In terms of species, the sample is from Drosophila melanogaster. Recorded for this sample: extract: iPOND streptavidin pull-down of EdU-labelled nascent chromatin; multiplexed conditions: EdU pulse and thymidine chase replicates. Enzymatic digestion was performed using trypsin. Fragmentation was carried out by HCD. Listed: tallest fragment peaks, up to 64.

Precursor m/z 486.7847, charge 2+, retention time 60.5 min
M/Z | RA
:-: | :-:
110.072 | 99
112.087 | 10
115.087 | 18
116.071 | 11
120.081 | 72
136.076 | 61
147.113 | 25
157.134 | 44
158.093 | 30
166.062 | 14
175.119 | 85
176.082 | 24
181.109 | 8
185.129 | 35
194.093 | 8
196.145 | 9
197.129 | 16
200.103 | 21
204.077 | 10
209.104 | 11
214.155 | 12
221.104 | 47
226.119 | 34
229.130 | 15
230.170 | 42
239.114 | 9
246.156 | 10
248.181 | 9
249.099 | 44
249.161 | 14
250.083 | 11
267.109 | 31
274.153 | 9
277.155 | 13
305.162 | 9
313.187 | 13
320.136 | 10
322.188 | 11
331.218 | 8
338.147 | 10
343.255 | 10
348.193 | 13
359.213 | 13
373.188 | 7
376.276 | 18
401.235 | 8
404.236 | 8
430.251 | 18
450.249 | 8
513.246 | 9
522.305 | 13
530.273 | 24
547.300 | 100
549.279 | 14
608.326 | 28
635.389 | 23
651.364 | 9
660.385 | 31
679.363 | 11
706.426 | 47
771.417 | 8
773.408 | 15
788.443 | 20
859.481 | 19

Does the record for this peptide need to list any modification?
No, nothing to report.

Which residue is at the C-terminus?
Arginine (R)

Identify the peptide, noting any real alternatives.
LAQLPQFR
How sure: 99%

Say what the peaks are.
imm R-NH3 112.087 | imm F 120.081 | a2 157.134 | y1-NH3 158.093 | y1 175.119 | b2 185.129 | y4^2+ 274.153 | y2-NH3 305.162 | b3 313.187 | y2 322.188 | internal PQF 373.188 | y3 450.249 | y4-NH3 530.273 | y4 547.300 | y5 660.385 | y6-NH3 771.417 | y6 788.443 | y7 859.481

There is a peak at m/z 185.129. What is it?
The signal at m/z 185.129 is annotated b2: the first 2 residues (LA), charge 1+.

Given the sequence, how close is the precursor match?
The deviation from the calculated m/z of 486.7849 is -0.4 ppm.